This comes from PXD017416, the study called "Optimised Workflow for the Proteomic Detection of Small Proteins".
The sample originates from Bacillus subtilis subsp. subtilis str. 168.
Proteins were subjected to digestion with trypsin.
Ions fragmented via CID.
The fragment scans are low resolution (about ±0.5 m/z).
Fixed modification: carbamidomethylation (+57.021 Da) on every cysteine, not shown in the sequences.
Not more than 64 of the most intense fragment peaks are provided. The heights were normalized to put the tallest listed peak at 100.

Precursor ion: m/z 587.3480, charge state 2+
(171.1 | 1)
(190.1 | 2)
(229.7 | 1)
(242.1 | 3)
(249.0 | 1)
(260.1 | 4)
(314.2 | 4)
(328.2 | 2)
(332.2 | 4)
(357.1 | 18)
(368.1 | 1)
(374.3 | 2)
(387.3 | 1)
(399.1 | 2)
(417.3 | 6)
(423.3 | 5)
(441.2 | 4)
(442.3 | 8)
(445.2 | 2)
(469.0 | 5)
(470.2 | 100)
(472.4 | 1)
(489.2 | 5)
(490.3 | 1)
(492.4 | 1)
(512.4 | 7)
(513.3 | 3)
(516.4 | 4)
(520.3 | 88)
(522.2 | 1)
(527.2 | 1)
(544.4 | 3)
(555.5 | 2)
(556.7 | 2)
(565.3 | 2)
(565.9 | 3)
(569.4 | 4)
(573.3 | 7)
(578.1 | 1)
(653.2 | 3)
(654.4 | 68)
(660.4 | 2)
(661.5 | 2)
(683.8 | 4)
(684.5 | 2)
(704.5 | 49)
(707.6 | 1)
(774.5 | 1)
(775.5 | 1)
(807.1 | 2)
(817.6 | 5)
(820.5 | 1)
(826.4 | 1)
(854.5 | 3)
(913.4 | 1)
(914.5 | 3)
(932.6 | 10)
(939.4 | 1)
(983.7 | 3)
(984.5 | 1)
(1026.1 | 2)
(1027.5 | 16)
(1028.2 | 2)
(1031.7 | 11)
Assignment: (+43.01)-VVDLLAPYIK
Reliability: 0.90
Mods: carbamylation on the N-terminus; Monoisotopic mass: 1172.6805 Da; Explained intensity: 77%; Cleavages seen: 8 of 9; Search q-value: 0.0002; Source protein: ATP synthase subunit beta (atpD, P37809); Location: 141-150; Precursor neutral mass: 1172.681 Da; Order not shown by the fragments: L5-A6
Matched peaks:
470.2,b4
520.3,y4
654.4,b6
704.5,y6
357.1,b3
1027.5,b9
1031.7,y9
932.6,y8
442.3,a4
573.3,y5-18
817.6,y7
423.3,y3
260.1,y2
516.4,y9(2+)
565.3,b5-18